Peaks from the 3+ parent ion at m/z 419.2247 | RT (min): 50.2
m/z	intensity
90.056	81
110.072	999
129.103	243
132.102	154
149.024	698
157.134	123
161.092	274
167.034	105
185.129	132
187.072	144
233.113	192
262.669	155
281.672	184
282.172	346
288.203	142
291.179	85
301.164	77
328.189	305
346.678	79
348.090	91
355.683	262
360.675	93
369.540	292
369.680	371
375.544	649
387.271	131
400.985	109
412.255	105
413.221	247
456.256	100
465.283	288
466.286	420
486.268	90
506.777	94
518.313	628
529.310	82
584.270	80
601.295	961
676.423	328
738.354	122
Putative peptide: REISDHVLRM (prob. 90%)
Formula: C52H90N18O16S
Mass error: +1.6 ppm
Matched intensity: 39%
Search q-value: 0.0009
Protein: DNA replication licensing factor MCM3 (MCM3, P25205)
Measured neutral mass: 1254.652 Da
Order not fixed by the main ion series: R1-S4, V7-M10
Identified fragments: 110.072: Imm-H, 328.189: y5++, 360.675: b6-H2O++, 369.680: b6++, 413.221: prec-H2O+++, 486.268: b4+, 518.313: y4+, 584.270: b5-NH3+, 601.295: b5+, 738.354: b6+

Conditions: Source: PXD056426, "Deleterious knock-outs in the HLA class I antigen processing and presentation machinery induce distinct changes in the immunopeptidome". Sample species: Homo sapiens. Prep note: protease digestion skipped. The spectra come from Q Exactive HF, and fragmentation was by HCD.